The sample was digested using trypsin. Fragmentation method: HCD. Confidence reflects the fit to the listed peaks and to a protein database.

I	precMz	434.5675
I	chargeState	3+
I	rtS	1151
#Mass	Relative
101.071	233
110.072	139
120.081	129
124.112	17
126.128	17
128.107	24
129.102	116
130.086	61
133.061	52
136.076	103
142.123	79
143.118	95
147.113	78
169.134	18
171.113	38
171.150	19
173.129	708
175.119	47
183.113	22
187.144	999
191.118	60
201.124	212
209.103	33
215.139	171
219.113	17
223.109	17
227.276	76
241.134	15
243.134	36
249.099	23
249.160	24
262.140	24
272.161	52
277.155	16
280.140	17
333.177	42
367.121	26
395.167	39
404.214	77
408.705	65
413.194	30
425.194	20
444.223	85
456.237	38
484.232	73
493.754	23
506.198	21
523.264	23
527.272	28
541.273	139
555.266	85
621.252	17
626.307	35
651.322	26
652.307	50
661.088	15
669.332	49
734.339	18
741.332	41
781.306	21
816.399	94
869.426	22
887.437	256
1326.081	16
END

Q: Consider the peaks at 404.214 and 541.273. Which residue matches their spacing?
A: Difference 137.059, in line with histidine (H) (residue mass 137.059).

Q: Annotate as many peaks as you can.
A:
| m/z | ion |
|---|---|
| 147.113 | y1 |
| 262.140 | y2 |
| 333.177 | y3 |
| 404.214 | y4 |
| 541.273 | y5 |
| 669.332 | y6 |
| 816.399 | y7 |
| 408.705 | y7^2+ |
| 887.437 | y8 |
| 444.223 | y8^2+ |
| 493.754 | y9^2+ |
| 215.139 | b2 |
| 129.102 | y1-H2O |
| 130.086 | y1-NH3 |
| 523.264 | y5-H2O |
| 651.322 | y6-H2O |
| 652.307 | y6-NH3 |
| 869.426 | y8-H2O |
| 187.144 | a2 |
| 143.118 | internal VA-CO |
| 171.113 | internal VA |
| 173.129 | internal TV-CO |
| 183.113 | internal TV-H2O |
| 191.118 | internal AF-CO |
| 201.124 | internal TV |
| 209.103 | internal HA |
| 219.113 | internal AF |
| 272.161 | internal TVA |
| 280.140 | internal HAA |
| 395.167 | internal HAAD |
| 413.194 | internal FQH |
| 484.232 | internal AFQH |
| 101.071 | immonium Q |
| 110.072 | immonium H |
| 120.081 | immonium F |

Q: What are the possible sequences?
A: TITVAFQHAADK (confidence 0.99)